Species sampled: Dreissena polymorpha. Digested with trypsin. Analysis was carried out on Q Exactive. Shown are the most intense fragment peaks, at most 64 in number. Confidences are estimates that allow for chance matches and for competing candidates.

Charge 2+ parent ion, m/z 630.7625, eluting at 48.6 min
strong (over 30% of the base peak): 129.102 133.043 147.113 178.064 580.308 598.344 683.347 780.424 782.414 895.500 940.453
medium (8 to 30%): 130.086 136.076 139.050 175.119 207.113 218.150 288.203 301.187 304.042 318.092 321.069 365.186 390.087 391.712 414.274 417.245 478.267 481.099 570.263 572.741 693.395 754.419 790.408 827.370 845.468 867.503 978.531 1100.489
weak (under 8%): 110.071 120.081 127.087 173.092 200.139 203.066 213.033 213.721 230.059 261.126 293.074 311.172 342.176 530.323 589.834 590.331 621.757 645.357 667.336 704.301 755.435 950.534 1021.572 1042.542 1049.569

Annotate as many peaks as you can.
940.453 = y7, 780.424 = y6, 133.043 = a1, 580.308 = y4, 321.069 = b2, 693.395 = y5, 136.076 = imm. Y, 288.203 = y2, 417.245 = y3, 1100.489 = y8, 481.099 = b3, 621.757 = parent-H2O 2+, 293.074 = a2

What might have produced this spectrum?
C[Carbamidomethyl]C[Carbamidomethyl]C[Carbamidomethyl]SLYERL [0.99]

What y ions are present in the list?
y2, y3, y4, y5, y6, y7 and y8.

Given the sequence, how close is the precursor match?
Theory gives m/z 630.7621; the error is then +0.6 ppm.

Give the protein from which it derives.
Uncharacterized protein (DPMN_171593, A0A9D4E1G3), residues 272 to 280; number of other genes with the same peptide: 1.